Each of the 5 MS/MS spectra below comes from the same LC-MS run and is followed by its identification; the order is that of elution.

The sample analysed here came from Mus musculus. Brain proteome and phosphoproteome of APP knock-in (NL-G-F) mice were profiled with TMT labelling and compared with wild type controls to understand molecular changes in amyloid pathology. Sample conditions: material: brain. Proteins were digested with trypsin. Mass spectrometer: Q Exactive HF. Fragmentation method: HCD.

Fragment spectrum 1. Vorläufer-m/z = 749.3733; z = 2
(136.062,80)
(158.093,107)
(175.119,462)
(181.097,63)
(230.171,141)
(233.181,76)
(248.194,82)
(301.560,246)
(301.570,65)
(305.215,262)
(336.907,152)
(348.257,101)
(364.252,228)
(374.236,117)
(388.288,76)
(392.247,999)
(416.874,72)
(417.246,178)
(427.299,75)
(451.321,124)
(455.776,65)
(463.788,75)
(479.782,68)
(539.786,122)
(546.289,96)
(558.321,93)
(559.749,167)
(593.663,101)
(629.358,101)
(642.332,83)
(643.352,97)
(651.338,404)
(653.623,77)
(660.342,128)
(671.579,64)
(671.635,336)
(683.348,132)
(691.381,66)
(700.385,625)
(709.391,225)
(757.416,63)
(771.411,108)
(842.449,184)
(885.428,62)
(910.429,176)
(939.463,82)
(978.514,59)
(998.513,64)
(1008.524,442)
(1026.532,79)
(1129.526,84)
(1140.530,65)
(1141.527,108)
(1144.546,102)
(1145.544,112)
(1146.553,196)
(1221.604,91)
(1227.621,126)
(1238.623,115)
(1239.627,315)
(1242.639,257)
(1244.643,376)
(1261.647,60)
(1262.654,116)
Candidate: [TMTpro]-SPS[Phospho]AAGPSGGGLR
Assignment confidence: 0.95
Could also be: none in contention
Modifications: a TMTpro tag on the N-terminus and phosphorylation on S3
Precursor error: +0.8 ppm
Intensity explained: 32%
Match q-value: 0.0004
Protein's organism: Mus musculus
Explained peaks:
(136.062,80) [n/a]
(158.093,107) [y1-NH3+]
(175.119,462) [y1+]
(181.097,63) [n/a]
(230.171,141) [n/a]
(233.181,76) [n/a]
(248.194,82) [n/a]
(301.560,246) [n/a]
(301.570,65) [n/a]
(305.215,262) [intact tag]
(336.907,152) [n/a]
(348.257,101) [n/a]
(364.252,228) [a1+]
(374.236,117) [n/a]
(388.288,76) [n/a]
(392.247,999) [b1+]
(416.874,72) [n/a]
(417.246,178) [n/a]
(427.299,75) [n/a]
(451.321,124) [n/a]
(455.776,65) [n/a]
(463.788,75) [n/a]
(479.782,68) [n/a]
(539.786,122) [n/a]
(546.289,96) [n/a]
(558.321,93) [b3-H3PO4+]
(559.749,167) [n/a]
(593.663,101) [n/a]
(629.358,101) [b4-H3PO4+]
(642.332,83) [n/a]
(643.352,97) [y7+]
(651.338,404) [n/a]
(653.623,77) [n/a]
(660.342,128) [n/a]
(671.579,64) [n/a]
(671.635,336) [n/a]
(683.348,132) [y8-NH3+]
(691.381,66) [n/a]
(700.385,625) [n/a]
(709.391,225) [n/a]
(757.416,63) [b6-H3PO4+]
(771.411,108) [y9+]
(842.449,184) [y10+]
(885.428,62) [n/a]
(910.429,176) [n/a]
(939.463,82) [n/a]
(978.514,59) [n/a]
(998.513,64) [n/a]
(1008.524,442) [y12-H3PO4+]
(1026.532,79) [n/a]
(1129.526,84) [n/a]
(1140.530,65) [n/a]
(1141.527,108) [n/a]
(1144.546,102) [n/a]
(1145.544,112) [n/a]
(1146.553,196) [n/a]
(1221.604,91) [n/a]
(1227.621,126) [n/a]
(1238.623,115) [n/a]
(1239.627,315) [n/a]
(1242.639,257) [n/a]
(1244.643,376) [n/a]
(1261.647,60) [n/a]
(1262.654,116) [n/a]

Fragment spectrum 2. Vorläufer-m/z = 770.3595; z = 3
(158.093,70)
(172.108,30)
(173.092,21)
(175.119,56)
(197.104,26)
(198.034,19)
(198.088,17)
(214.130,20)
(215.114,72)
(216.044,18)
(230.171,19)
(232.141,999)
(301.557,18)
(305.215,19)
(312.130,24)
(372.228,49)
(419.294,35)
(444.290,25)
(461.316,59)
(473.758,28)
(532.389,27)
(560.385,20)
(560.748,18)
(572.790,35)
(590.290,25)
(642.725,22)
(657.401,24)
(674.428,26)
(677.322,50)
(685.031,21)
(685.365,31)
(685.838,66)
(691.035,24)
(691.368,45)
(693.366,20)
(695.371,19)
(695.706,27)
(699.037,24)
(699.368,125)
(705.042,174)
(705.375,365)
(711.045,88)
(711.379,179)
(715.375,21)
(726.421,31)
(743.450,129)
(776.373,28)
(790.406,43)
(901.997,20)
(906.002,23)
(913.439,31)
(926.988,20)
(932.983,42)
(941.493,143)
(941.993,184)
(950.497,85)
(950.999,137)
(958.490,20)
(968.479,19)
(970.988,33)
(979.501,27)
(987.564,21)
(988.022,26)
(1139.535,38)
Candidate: [TMTpro]-RVNS[Phospho]PES[Phospho]ERLSTAADGR
Assignment confidence: 0.99
Could also be: none in contention
Modifications: a TMTpro tag on the N-terminus, phosphorylation on S4 and phosphorylation on S7
Precursor error: +1.4 ppm
Intensity explained: 44%
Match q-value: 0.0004
Protein's organism: Mus musculus
Explained peaks:
(158.093,70) [y1-NH3+]
(172.108,30) [n/a]
(173.092,21) [internal TA]
(175.119,56) [y1+]
(197.104,26) [n/a]
(198.034,19) [n/a]
(198.088,17) [n/a]
(214.130,20) [y2-H2O+]
(215.114,72) [y2-NH3+]
(216.044,18) [n/a]
(230.171,19) [n/a]
(232.141,999) [y2+]
(301.557,18) [n/a]
(305.215,19) [intact tag]
(312.130,24) [n/a]
(372.228,49) [b4-H3PO4++]
(419.294,35) [n/a]
(444.290,25) [n/a]
(461.316,59) [b1+]
(473.758,28) [y9++]
(532.389,27) [a2+]
(560.385,20) [b2+]
(560.748,18) [n/a]
(572.790,35) [y11-H3PO4++]
(590.290,25) [y6+]
(642.725,22) [n/a]
(657.401,24) [b3-NH3+]
(674.428,26) [b3+]
(677.322,50) [y7+]
(685.031,21) [n/a]
(685.365,31) [n/a]
(685.838,66) [y13-H3PO4++]
(691.035,24) [n/a]
(691.368,45) [n/a]
(693.366,20) [n/a]
(695.371,19) [n/a]
(695.706,27) [n/a]
(699.037,24) [n/a]
(699.368,125) [n/a]
(705.042,174) [n/a]
(705.375,365) [n/a]
(711.045,88) [n/a]
(711.379,179) [n/a]
(715.375,21) [n/a]
(726.421,31) [n/a]
(743.450,129) [b4-H3PO4+]
(776.373,28) [n/a]
(790.406,43) [y8+]
(901.997,20) [n/a]
(906.002,23) [n/a]
(913.439,31) [n/a]
(926.988,20) [n/a]
(932.983,42) [n/a]
(941.493,143) [n/a]
(941.993,184) [n/a]
(950.497,85) [n/a]
(950.999,137) [n/a]
(958.490,20) [n/a]
(968.479,19) [n/a]
(970.988,33) [n/a]
(979.501,27) [n/a]
(987.564,21) [n/a]
(988.022,26) [n/a]
(1139.535,38) [n/a]

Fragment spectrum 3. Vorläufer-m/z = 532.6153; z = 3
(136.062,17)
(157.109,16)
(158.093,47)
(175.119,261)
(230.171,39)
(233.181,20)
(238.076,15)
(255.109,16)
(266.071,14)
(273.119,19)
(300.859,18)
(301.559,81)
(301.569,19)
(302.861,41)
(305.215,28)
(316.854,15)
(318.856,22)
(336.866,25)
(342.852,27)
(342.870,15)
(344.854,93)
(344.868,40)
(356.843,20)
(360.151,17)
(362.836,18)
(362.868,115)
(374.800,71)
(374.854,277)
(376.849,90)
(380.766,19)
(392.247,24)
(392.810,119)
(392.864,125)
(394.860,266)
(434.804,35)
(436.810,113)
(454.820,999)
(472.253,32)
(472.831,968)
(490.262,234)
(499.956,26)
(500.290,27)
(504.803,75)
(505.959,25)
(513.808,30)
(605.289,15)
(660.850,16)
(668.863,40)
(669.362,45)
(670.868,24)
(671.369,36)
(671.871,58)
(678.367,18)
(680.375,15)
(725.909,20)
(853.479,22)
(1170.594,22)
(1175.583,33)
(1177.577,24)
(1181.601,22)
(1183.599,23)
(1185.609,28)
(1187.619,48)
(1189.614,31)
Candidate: [TMTpro]-SK[TMTpro]S[Phospho]DLSDR
Assignment confidence: 0.85
Could also be: [TMTpro]-S[Phospho]K[TMTpro]SDLSDR (0.05)
Modifications: a TMTpro tag on the N-terminus, a TMTpro tag on K2 and phosphorylation on S3
Precursor error: +1.7 ppm
Intensity explained: 16%
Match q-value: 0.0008
Protein's organism: Mus musculus
Explained peaks (top candidate):
(136.062,17) [n/a]
(157.109,16) [y1-H2O+]
(158.093,47) [y1-NH3+]
(175.119,261) [y1+]
(230.171,39) [n/a]
(233.181,20) [n/a]
(238.076,15) [n/a]
(255.109,16) [n/a]
(266.071,14) [n/a]
(273.119,19) [y2-NH3+]
(300.859,18) [n/a]
(301.559,81) [n/a]
(301.569,19) [n/a]
(302.861,41) [n/a]
(305.215,28) [intact tag]
(316.854,15) [n/a]
(318.856,22) [n/a]
(336.866,25) [n/a]
(342.852,27) [n/a]
(342.870,15) [n/a]
(344.854,93) [n/a]
(344.868,40) [n/a]
(356.843,20) [n/a]
(360.151,17) [y3-NH3+]
(362.836,18) [n/a]
(362.868,115) [n/a]
(374.800,71) [n/a]
(374.854,277) [n/a]
(376.849,90) [n/a]
(380.766,19) [n/a]
(392.247,24) [b1+]
(392.810,119) [n/a]
(392.864,125) [n/a]
(394.860,266) [n/a]
(434.804,35) [n/a]
(436.810,113) [n/a]
(454.820,999) [n/a]
(472.253,32) [y4-H2O+]
(472.831,968) [n/a]
(490.262,234) [y4+]
(499.956,26) [precursor-H3PO4+++]
(500.290,27) [precursor-H3PO4+++ isotope]
(504.803,75) [b4-H3PO4++]
(505.959,25) [n/a]
(513.808,30) [n/a]
(605.289,15) [y5+]
(660.850,16) [n/a]
(668.863,40) [n/a]
(669.362,45) [n/a]
(670.868,24) [n/a]
(671.369,36) [n/a]
(671.871,58) [n/a]
(678.367,18) [n/a]
(680.375,15) [n/a]
(725.909,20) [n/a]
(853.479,22) [n/a]
(1170.594,22) [n/a]
(1175.583,33) [n/a]
(1177.577,24) [n/a]
(1181.601,22) [n/a]
(1183.599,23) [n/a]
(1185.609,28) [n/a]
(1187.619,48) [n/a]
(1189.614,31) [n/a]

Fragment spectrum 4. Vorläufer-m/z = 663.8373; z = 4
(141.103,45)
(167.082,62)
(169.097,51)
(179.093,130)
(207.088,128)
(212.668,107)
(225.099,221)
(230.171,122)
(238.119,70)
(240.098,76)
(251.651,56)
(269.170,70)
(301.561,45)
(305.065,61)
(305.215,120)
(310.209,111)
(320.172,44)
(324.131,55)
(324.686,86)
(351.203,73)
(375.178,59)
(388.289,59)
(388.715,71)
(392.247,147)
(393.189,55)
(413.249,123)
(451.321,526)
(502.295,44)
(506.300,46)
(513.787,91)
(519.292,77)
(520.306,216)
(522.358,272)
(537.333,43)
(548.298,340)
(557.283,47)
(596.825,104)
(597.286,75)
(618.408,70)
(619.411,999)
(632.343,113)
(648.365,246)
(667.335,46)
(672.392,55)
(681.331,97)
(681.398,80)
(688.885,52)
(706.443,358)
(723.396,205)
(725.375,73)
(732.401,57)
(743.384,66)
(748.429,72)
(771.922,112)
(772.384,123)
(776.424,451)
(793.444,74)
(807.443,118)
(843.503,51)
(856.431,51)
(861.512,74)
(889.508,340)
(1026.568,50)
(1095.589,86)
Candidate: [TMTpro]-SQQQLHS[Phospho]PALS[Phospho]PAHSPAK[TMTpro]
Assignment confidence: 0.99
Could also be: none in contention
Modifications: a TMTpro tag on the N-terminus, phosphorylation on S7, phosphorylation on S11 and a TMTpro tag on K18
Precursor error: +3.1 ppm
Intensity explained: 73%
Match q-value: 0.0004
Protein's organism: Mus musculus
Explained peaks:
(141.103,45) [internal PA-CO]
(167.082,62) [n/a]
(169.097,51) [internal PA]
(179.093,130) [n/a]
(207.088,128) [internal HS-H2O]
(212.668,107) [n/a]
(225.099,221) [internal HS]
(230.171,122) [n/a]
(238.119,70) [n/a]
(240.098,76) [n/a]
(251.651,56) [n/a]
(269.170,70) [n/a]
(301.561,45) [n/a]
(305.065,61) [internal HS[Phospho]]
(305.215,120) [intact tag]
(310.209,111) [y3++]
(320.172,44) [n/a]
(324.131,55) [n/a]
(324.686,86) [n/a]
(351.203,73) [n/a]
(375.178,59) [n/a]
(388.289,59) [n/a]
(388.715,71) [n/a]
(392.247,147) [b1+]
(393.189,55) [internal PAHS]
(413.249,123) [y5-H2O++]
(451.321,526) [y1+]
(502.295,44) [b2-H2O+]
(506.300,46) [y7++]
(513.787,91) [b6++]
(519.292,77) [n/a]
(520.306,216) [b2+]
(522.358,272) [y2+]
(537.333,43) [n/a]
(548.298,340) [b7-H3PO4++]
(557.283,47) [n/a]
(596.825,104) [b8-H3PO4++]
(597.286,75) [b7++]
(618.408,70) [n/a]
(619.411,999) [y3+]
(632.343,113) [b9-H3PO4++]
(648.365,246) [b3+]
(667.335,46) [n/a]
(672.392,55) [n/a]
(681.331,97) [b9++]
(681.398,80) [y11-H3PO4++]
(688.885,52) [b10-H3PO4++]
(706.443,358) [y4+]
(723.396,205) [n/a]
(725.375,73) [n/a]
(732.401,57) [n/a]
(743.384,66) [n/a]
(748.429,72) [a4+]
(771.922,112) [n/a]
(772.384,123) [b11-H3PO4++]
(776.424,451) [b4+]
(793.444,74) [n/a]
(807.443,118) [n/a]
(843.503,51) [y5+]
(856.431,51) [b13-H3PO4++]
(861.512,74) [a5+]
(889.508,340) [b5+]
(1026.568,50) [b6+]
(1095.589,86) [b7-H3PO4+]

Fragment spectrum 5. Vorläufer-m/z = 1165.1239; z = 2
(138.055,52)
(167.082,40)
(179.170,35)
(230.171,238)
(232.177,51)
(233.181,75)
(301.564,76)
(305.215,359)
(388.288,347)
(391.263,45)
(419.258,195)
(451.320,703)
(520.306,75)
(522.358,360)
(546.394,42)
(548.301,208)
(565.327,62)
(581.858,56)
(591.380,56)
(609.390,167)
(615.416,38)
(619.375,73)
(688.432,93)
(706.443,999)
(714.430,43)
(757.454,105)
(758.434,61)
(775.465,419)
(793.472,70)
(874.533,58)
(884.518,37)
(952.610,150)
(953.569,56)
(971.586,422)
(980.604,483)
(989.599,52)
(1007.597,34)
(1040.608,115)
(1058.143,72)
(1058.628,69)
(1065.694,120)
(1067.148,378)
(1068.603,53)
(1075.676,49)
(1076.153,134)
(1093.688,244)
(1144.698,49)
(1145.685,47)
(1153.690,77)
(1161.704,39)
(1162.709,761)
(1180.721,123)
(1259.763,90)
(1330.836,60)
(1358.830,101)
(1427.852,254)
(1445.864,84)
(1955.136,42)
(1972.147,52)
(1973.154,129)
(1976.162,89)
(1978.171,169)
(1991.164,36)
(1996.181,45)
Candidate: [TMTpro]-NEK[TMTpro]LS[Phospho]PVS[Phospho]PSAK[TMTpro]
Assignment confidence: 0.99
Could also be: none in contention
Modifications: a TMTpro tag on the N-terminus, a TMTpro tag on K3, phosphorylation on S5, phosphorylation on S8 and a TMTpro tag on K12
Precursor error: +0.8 ppm
Intensity explained: 63%
Protein's organism: Mus musculus
Explained peaks:
(138.055,52) [n/a]
(167.082,40) [n/a]
(179.170,35) [n/a]
(230.171,238) [n/a]
(232.177,51) [n/a]
(233.181,75) [n/a]
(301.564,76) [n/a]
(305.215,359) [intact tag]
(388.288,347) [n/a]
(391.263,45) [a1+]
(419.258,195) [b1+]
(451.320,703) [y1+]
(520.306,75) [a2+]
(522.358,360) [y2+]
(546.394,42) [internal K[TMTpro]L]
(548.301,208) [b2+]
(565.327,62) [n/a]
(581.858,56) [n/a]
(591.380,56) [y3-H2O+]
(609.390,167) [y3+]
(615.416,38) [n/a]
(619.375,73) [n/a]
(688.432,93) [y4-H2O+]
(706.443,999) [y4+]
(714.430,43) [n/a]
(757.454,105) [n/a]
(758.434,61) [n/a]
(775.465,419) [y5-H3PO4+]
(793.472,70) [n/a]
(874.533,58) [y6-H3PO4+]
(884.518,37) [n/a]
(952.610,150) [a3+]
(953.569,56) [n/a]
(971.586,422) [y7-H3PO4+]
(980.604,483) [b3+]
(989.599,52) [n/a]
(1007.597,34) [n/a]
(1040.608,115) [n/a]
(1058.143,72) [n/a]
(1058.628,69) [n/a]
(1065.694,120) [a4+]
(1067.148,378) [n/a]
(1068.603,53) [n/a]
(1075.676,49) [b4-H2O+]
(1076.153,134) [n/a]
(1093.688,244) [b4+]
(1144.698,49) [n/a]
(1145.685,47) [n/a]
(1153.690,77) [n/a]
(1161.704,39) [n/a]
(1162.709,761) [b5-H3PO4+]
(1180.721,123) [n/a]
(1259.763,90) [b6-H3PO4+]
(1330.836,60) [n/a]
(1358.830,101) [b7-H3PO4+]
(1427.852,254) [n/a]
(1445.864,84) [n/a]
(1955.136,42) [n/a]
(1972.147,52) [n/a]
(1973.154,129) [n/a]
(1976.162,89) [n/a]
(1978.171,169) [n/a]
(1991.164,36) [n/a]
(1996.181,45) [n/a]